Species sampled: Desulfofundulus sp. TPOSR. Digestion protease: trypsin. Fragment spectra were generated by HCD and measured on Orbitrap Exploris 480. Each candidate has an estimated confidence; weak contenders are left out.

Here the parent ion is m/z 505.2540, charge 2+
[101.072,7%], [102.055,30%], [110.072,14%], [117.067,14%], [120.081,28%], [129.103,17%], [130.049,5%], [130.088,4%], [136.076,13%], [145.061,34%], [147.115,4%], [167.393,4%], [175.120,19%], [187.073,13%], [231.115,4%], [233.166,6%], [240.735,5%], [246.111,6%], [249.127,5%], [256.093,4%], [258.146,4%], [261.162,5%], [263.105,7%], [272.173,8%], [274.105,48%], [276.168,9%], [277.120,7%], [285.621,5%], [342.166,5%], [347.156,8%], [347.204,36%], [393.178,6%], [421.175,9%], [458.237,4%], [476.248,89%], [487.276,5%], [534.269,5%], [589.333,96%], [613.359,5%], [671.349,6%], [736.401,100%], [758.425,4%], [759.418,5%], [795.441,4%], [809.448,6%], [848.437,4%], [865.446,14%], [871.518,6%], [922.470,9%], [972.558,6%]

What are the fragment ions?
736.401 y6
589.333 y5
476.248 y4
274.105 b3
347.204 y3
145.061 b2
102.055 immonium E
120.081 immonium F
175.120 y1
865.446 y7
117.067 a2
187.073 internal-GE
421.175 b4
276.168 y2
922.470 y8
277.120 internal-EF
233.166 internal-FL-CO
246.111 a3
393.178 a4
261.162 internal-FL
249.127 internal-EF-CO
256.093 b3-H2O
458.237 y4-H2O

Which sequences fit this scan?
  SGEFLEATR	firm

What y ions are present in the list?
y1, y2, y3, y4, y5, y6, y7 and y8.